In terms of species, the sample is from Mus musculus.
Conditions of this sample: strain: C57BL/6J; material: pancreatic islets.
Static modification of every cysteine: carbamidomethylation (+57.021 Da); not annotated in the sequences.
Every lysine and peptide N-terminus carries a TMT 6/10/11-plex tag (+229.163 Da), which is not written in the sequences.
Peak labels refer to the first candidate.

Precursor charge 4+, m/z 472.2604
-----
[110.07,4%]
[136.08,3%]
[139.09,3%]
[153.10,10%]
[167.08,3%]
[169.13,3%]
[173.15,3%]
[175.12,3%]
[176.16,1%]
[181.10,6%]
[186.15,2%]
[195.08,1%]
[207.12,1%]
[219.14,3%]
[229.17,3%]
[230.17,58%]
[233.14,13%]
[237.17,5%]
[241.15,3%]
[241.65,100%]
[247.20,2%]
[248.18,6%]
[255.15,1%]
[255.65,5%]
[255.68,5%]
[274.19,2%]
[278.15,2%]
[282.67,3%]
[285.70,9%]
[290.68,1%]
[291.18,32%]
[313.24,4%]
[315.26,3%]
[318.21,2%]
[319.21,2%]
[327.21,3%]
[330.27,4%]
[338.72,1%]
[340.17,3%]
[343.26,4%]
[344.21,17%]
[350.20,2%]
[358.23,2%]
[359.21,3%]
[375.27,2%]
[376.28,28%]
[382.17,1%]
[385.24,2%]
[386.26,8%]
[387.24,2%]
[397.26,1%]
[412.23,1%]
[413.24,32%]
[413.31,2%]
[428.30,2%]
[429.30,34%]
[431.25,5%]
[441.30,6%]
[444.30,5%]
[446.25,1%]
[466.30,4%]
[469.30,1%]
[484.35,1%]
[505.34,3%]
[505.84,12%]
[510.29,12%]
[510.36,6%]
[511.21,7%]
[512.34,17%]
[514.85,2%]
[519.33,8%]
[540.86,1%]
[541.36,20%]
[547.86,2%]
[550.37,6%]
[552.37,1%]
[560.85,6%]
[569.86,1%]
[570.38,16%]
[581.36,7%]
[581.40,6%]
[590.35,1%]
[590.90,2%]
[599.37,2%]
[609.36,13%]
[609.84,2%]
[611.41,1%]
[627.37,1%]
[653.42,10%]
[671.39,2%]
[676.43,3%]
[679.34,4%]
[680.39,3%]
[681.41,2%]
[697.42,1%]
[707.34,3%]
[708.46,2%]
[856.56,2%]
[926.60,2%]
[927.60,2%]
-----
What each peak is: tag ion = 230.17; y2^2 = 237.17; y3^2 = 285.70; y4-H3PO4^2 = 327.21; b1 = 344.21; y1 = 376.28; b2-H3PO4 = 413.24; y5-H3PO4^2 = 505.84; b3-H3PO4 = 510.29; b2 = 511.21; b6-H3PO4^2 = 519.33; y6-H3PO4^2 = 541.36; y3-H2O = 552.37; y3 = 570.38; y6^2 = 590.35; y7-H3PO4^2 = 590.90; b4-H3PO4 = 609.36; b7-H3PO4^2 = 609.84; y4-H3PO4 = 653.42; a4 = 679.34; b5-H3PO4 = 680.39; b4 = 707.34
Interpretation: NS[Phospho]PVAKT[Phospho]PPK (99%)
Mods: phosphorylation on S2 and phosphorylation on T7
Molecular formula: C70[13C]12H141N16[15N]3O26P2
Precursor mass error: +2.2 ppm
Explained intensity: 39%
Bond coverage: 6 of 9
Taxon: Mus musculus
Observed mass: 1885.012 Da
Stretches of unproven order: P3-V4, A5-T7